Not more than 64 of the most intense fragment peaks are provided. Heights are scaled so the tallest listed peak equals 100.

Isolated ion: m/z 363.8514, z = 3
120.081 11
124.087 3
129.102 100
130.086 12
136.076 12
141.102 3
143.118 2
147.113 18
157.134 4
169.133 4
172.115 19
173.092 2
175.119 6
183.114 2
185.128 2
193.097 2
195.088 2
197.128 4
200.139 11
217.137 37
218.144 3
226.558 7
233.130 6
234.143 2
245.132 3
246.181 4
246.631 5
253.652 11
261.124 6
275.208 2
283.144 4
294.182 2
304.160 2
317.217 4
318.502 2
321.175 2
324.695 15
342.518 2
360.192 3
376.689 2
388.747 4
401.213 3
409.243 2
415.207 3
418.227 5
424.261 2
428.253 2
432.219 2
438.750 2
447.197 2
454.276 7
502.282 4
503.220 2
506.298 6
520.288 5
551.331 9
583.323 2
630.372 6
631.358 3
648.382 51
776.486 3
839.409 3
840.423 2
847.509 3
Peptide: M[+15.9949]IGEHPYVK
Probability correct: 0.99
Chemical formula: C49H76N12O14S
Calculated monoisotopic mass: 1088.5325 Da
Error: -0.1 ppm
Share of listed intensity explained: 40%
Taxon: Fervidobacterium pennivorans
Precursor neutral mass: 1088.532 Da
Residues whose order the peaks leave open: M1-I2, G3-E4
Labelled peaks: 129.10 is y1-H2O | 130.09 is y1-NH3 | 136.08 is immonium Y | 147.11 is y1 | 197.13 is b2-CH4SO | 233.13 is a2 | 246.18 is y2 | 253.65 is y4 2+ | 261.12 is b2 | 342.52 is precursor-CH4SO 3+ | 409.24 is y3 | 415.21 is y7 2+ | 447.20 is b4 | 506.30 is y4

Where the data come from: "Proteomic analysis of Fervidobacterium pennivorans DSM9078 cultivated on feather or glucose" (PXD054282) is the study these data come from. The sample is from Fervidobacterium pennivorans DSM 9078. Experimental condition: strain: DSM 9078; genome: CP003260. The proteins were cleaved with trypsin. Mass spectrometer used: Orbitrap Exploris 480.